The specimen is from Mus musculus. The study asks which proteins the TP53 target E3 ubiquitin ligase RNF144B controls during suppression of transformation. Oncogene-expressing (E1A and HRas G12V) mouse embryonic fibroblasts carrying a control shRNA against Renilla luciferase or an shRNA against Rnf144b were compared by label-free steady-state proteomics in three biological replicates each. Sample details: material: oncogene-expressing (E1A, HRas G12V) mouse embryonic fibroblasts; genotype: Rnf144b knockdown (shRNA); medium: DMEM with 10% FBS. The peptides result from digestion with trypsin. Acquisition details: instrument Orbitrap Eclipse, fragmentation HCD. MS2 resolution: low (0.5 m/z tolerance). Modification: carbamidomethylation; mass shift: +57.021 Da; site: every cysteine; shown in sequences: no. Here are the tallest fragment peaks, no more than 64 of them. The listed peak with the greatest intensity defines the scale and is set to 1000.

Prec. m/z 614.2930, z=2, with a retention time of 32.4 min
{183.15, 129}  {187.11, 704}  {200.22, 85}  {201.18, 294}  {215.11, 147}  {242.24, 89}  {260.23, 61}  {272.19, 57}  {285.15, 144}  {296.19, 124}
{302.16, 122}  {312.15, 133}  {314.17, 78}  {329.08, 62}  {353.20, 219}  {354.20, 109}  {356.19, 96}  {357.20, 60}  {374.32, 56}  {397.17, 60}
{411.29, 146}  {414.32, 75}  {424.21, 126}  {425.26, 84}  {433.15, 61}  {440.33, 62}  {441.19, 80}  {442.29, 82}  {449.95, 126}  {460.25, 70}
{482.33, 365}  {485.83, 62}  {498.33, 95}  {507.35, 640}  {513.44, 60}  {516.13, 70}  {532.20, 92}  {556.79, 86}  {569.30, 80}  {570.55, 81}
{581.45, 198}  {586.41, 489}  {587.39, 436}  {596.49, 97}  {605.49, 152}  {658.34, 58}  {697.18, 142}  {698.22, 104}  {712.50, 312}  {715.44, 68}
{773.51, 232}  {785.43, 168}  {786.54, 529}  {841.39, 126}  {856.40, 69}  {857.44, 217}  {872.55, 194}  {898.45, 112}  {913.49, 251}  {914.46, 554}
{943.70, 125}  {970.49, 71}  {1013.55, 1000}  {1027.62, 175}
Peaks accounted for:
y3 +VHR 411.29
y4 +A 482.33
y5 +V 581.45
y6 +M 712.50
y7 +E 841.39
y8^2 +G 449.95
y9 +N(+0.98) 1013.55
y9^2 507.35
y10^2 +V 556.79
b2 +DV 215.11
b5 +N(+0.98)GE 516.13
a2 187.11
a3 302.16
b3-H2O or y2 312.15
y8 or b9-H2O 898.45
prec-H2O^2 605.49
Candidates: {"DVN(+0.98)GEMVAVHR": "95%"}
Modified residues: deamidation on N3
Precursor error: +0.1 ppm
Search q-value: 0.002
Source protein: DNA repair protein RAD50 (Rad50, P70388)
Position in protein: 88-98